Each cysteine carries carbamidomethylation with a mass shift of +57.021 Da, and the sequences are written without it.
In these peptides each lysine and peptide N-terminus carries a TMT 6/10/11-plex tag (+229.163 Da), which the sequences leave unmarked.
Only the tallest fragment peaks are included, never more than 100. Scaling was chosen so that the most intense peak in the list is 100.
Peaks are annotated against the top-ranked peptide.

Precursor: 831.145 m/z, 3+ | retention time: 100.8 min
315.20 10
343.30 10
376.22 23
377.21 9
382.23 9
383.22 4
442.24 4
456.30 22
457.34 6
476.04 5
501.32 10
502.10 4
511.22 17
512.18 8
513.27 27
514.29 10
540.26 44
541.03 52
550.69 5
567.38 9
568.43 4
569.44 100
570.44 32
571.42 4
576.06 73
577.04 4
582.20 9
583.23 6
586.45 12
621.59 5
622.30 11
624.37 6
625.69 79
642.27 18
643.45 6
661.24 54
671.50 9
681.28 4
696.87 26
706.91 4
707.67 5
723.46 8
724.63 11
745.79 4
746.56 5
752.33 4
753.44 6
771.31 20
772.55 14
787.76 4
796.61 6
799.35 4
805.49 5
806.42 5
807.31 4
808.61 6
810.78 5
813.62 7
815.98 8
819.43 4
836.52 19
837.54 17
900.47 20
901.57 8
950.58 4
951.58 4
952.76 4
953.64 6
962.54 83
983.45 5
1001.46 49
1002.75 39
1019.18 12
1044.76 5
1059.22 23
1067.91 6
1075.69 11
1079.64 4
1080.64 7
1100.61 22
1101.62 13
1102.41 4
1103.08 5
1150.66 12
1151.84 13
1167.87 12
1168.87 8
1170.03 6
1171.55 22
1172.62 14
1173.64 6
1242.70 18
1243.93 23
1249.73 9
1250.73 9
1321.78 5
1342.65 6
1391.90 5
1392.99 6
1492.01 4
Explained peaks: 315.20 is a1+, 343.30 is b1+, 376.22 is y1+, 377.21 is y1+ 13C, 456.30 is b2+, 457.34 is b2+ 13C, 501.32 is y6++, 513.27 is y2+, 514.29 is y2+ 13C, 540.26 is b8++, 569.44 is b3+, 570.44 is b3+ 13C, 576.06 is b9++, 586.45 is y8++, 622.30 is y9++, 624.37 is y3-H2O+, 625.69 is b10++, 642.27 is y3+, 643.45 is y3+ 13C, 661.24 is b11++, 671.50 is y10++, 696.87 is b12++, 706.91 is y11++, 723.46 is b5+, 753.44 is y4-H2O+, 771.31 is y4+ or y12++, 796.61 is b14++, 836.52 is b6+, 900.47 is y5+, 901.57 is y5+ 13C, 950.58 is b7+, 983.45 is y6-H2O+, 1001.46 is y6+, 1079.64 is b8+, 1100.61 is y7+, 1101.62 is y7+ 13C, 1150.66 is b9+, 1171.55 is y8+, 1172.62 is y8+ 13C, 1242.70 is y9+, 1249.73 is b10+, 1250.73 is b10+ 13C, 1391.90 is b12+
Interpretation: ILIPGINEAVAAVTEEEHK 0.99
Mods: only the fixed ones
Matched intensity: 61%
Bonds covered: 16 of 18

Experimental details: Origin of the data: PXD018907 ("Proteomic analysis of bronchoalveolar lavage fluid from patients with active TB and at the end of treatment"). The sample analysed here came from Homo sapiens. Peptides were generated by digestion with trypsin. Mass spectrometer: Orbitrap Fusion Lumos. Fragmentation method: CID. Fragments were measured at unit resolution, so match them within 0.5 m/z.